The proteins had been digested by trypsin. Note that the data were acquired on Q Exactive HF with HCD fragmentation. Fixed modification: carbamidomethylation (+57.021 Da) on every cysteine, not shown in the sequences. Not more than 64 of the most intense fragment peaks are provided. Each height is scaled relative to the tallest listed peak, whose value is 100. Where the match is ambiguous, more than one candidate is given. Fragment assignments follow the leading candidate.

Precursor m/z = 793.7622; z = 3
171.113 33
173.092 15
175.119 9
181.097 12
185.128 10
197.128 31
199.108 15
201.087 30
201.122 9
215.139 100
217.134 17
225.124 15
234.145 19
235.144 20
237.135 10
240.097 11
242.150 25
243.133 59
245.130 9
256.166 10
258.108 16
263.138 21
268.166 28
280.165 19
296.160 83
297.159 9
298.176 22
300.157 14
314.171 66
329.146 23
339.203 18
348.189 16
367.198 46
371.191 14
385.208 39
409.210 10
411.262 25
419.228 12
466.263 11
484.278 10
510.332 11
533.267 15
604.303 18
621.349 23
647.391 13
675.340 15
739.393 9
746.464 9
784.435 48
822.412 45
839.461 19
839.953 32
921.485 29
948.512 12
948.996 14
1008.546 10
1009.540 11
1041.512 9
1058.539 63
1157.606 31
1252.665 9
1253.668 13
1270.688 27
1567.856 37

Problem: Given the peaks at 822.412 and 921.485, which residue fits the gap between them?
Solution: Observed 99.073, residue mass 99.068, matched to valine (V).

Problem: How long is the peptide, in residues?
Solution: A total of 23 residues.

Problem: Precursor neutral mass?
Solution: The value is 2378.265 Da, the product of (m/z − 1.00728) and 3.

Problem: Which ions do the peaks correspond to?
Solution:
234.145 y2
348.189 y3
419.228 y4
533.267 y5
604.303 y6
675.340 y7
822.412 y8
921.485 y9
1058.539 y10
1157.606 y11
1270.688 y12
1567.856 y15
784.435 y15^2+
948.512 y18^2+
243.133 b2
314.171 b3
385.208 b4
484.278 b5
1041.512 y10-17
1252.665 y12-18
1253.668 y12-17
839.461 y16-18^2+
839.953 y16-17^2+
225.124 b2-18
296.160 b3-18
367.198 b4-18
466.263 b5-18
215.139 a2
171.113 internal AV
173.092 internal AE-28
181.097 internal PT-18
185.128 internal LA
199.108 internal PT
201.087 internal AE
201.122 internal TV
237.135 internal VH
240.097 internal EQ-18
242.150 internal AAV
256.166 internal LAA
258.108 internal EQ
280.165 internal PTV-18
298.176 internal PTV
300.157 internal VAE
329.146 internal AEQ
371.191 internal AVAE
411.262 internal PTVL
510.332 internal PTVLV
647.391 internal PTVLVH

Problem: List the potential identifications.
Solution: ELAAVAEQPTVLVHVFAANANSK
Estimated probability: 99%